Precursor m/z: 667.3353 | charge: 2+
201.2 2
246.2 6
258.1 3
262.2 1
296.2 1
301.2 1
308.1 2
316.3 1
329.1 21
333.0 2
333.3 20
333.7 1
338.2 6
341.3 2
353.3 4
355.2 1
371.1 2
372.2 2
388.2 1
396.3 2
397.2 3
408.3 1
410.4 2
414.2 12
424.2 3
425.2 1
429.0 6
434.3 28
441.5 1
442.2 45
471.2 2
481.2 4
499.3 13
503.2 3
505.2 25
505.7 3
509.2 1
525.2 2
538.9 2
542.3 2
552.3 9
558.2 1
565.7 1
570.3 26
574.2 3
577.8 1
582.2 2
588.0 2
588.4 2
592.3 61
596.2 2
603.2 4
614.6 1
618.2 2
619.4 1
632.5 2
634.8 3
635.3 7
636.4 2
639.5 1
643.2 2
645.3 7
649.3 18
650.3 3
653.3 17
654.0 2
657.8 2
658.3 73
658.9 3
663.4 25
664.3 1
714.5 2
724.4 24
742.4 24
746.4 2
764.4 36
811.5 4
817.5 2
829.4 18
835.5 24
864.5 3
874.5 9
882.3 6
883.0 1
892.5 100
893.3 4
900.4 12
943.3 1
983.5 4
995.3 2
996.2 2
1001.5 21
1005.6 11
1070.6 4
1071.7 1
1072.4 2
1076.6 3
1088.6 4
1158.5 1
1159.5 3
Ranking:
#1 GAEAIGATASATSAR (almost certain)
PTMs: none
Formula: C53H92N18O22
Intensity explained: 82%
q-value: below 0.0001
From protein: Mitochondrial-processing peptidase subunit alpha (AB1Y20_007074, A0AB34J273)
Order not fixed by the main ion series: G1-E3
Peak annotations: y2 = 246.2, b3 = 258.1, b4 = 329.1, y3 = 333.3, a5 = 414.2, b5-H2O = 424.2, y4 = 434.3, b5 = 442.2, b6 = 499.3, y11++ = 503.2, y5 = 505.2, b7-H2O = 552.3, b7 = 570.3, y6-H2O = 574.2, y6 = 592.3, y7-H2O = 645.3, b8-H2O = 653.3, precursor-H2O++ = 658.3, y7 = 663.4, y7 iso1 = 664.3, b9-H2O = 724.4, b9 = 742.4, y8 = 764.4, b10-H2O = 811.5, b10 = 829.4, y9 = 835.5, y10-H2O = 874.5, y10 = 892.5, y10 iso1 = 893.3, b11 = 900.4, b12-H2O = 983.5, b12 = 1001.5, y11 = 1005.6, b13-H2O = 1070.6, b13-H2O iso1 = 1071.7, y12 = 1076.6, b13 = 1088.6, b14 = 1159.5

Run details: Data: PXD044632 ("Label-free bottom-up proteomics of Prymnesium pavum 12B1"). Derived from Prymnesium parvum. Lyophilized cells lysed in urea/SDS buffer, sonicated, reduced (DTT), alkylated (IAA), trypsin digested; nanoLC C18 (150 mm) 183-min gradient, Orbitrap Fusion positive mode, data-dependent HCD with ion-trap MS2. Enzyme used for proteolysis: trypsin. The instrument in this experiment was Orbitrap Fusion; ions were fragmented by CID. Expect fragment mass errors of up to 0.5 m/z.